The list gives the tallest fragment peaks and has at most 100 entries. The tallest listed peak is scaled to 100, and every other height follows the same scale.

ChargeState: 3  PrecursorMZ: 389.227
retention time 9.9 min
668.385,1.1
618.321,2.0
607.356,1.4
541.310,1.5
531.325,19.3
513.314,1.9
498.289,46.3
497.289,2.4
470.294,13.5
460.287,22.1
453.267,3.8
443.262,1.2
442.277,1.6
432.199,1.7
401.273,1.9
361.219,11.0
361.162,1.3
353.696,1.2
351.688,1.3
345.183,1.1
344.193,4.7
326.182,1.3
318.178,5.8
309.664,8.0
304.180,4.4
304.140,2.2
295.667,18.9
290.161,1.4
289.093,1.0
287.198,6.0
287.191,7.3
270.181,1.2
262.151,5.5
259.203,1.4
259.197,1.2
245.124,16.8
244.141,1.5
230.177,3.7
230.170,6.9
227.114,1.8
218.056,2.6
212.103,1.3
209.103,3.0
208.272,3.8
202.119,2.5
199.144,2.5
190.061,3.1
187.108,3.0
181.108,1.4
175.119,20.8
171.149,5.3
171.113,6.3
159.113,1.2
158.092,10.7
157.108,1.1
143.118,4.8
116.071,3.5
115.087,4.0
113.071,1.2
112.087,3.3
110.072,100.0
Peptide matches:
1. (tmt)-GPNHAVVSR [99%]
Elemental formula: C47[13C]4H85N16[15N]O14
Share of listed intensity explained: 82%
Bond coverage: 7 of 8
Stretches of unproven order: P2-N3
Ion assignments:
imm H 110.072
imm R-NH3 112.087
int(AV-CO) 143.118
y1-H2O+ 157.108
y1-NH3+ 158.092
int(VS-CO) 159.113
int(AV) 171.113
int(VV-CO) 171.149
y1+ 175.119
int(HA-CO) 181.108
int(VS) 187.108
int(VV) 199.144
int(HA) 209.103
int(PN) 212.103
whole tag 230.170
y2-H2O+ 244.141
y2-NH3+ 245.124
a1+ 259.197
y2+ 262.151
int(AVV) 270.181
b1+ 287.191
b4-NH3++ 309.664
b4++ 318.178
y6-NH3++ 326.182
y3-NH3+ 344.193
b5-NH3++ 345.183
b5++ 353.696
y3+ 361.219
y4-H2O+ 442.277
y4-NH3+ 443.262
y4+ 460.287
a3+ 470.294
b3+ 498.289
y5-H2O+ 513.314
y5+ 531.325
b4-NH3+ 618.321
y6+ 668.385

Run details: Derived from Homo sapiens. Experimental condition: run type: fraction series; material: cells; fraction: 3. Protease used: trypsin. The fragmentation method was HCD, and the measurements were made on Q Exactive HF.